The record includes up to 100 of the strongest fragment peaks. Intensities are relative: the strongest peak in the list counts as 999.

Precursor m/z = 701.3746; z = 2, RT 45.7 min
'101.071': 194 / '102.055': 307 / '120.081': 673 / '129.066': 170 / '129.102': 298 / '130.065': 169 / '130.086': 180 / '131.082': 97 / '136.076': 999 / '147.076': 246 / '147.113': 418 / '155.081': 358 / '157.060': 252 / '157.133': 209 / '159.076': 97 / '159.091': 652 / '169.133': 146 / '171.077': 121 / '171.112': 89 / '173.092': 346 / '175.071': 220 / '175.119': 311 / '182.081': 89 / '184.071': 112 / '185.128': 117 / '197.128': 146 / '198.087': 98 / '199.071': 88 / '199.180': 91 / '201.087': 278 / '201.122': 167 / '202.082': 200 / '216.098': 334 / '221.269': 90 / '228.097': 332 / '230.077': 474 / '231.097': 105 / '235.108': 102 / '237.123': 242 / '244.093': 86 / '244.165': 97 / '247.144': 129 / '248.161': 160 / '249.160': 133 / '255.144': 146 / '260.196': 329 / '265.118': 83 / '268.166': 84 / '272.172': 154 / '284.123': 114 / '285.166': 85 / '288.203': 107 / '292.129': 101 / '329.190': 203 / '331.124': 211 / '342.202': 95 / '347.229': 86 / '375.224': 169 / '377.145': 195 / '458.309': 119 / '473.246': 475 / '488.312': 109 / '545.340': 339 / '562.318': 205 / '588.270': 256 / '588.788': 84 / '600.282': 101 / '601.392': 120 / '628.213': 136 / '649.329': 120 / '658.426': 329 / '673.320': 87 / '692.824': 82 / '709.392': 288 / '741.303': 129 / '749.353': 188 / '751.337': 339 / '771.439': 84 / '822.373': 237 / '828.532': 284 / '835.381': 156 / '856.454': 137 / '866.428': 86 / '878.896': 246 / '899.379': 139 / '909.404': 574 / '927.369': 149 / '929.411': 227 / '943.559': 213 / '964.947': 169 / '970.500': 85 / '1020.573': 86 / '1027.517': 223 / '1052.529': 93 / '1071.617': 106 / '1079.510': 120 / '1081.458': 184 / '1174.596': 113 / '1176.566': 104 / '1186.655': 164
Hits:
* TNDQDGLISGILR [highly likely]
Calculated mass: 1400.7260 Da; Explained intensity: 15%; Bond coverage: 9 of 12; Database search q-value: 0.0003; Species: Homo sapiens; Measured neutral mass: 1400.735 Da
Fragment matches: 175.119 y1 +R, 288.203 y2 +L, 458.309 y4 +GI, 545.340 y5 +S, 658.426 y6 +I, 828.532 y8 +GL, 943.559 y9 +D, 1071.617 y10 +Q, 1186.655 y11 +D, 216.098 b2 +TN, 331.124 b3 +D, 198.087 b2-H2O, 199.071 b2-NH3, 101.071 imm. Q

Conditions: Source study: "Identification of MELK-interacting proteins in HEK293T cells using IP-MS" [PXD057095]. The biological material was derived from Homo sapiens. Sample conditions: strain: HEK293T; material: cell lysate; extract: anti-FLAG immunoprecipitate, 3×FLAG peptide eluate; time: 48 h after transfection. Proteins were subjected to digestion with trypsin. Instrument: Q Exactive HF, HCD.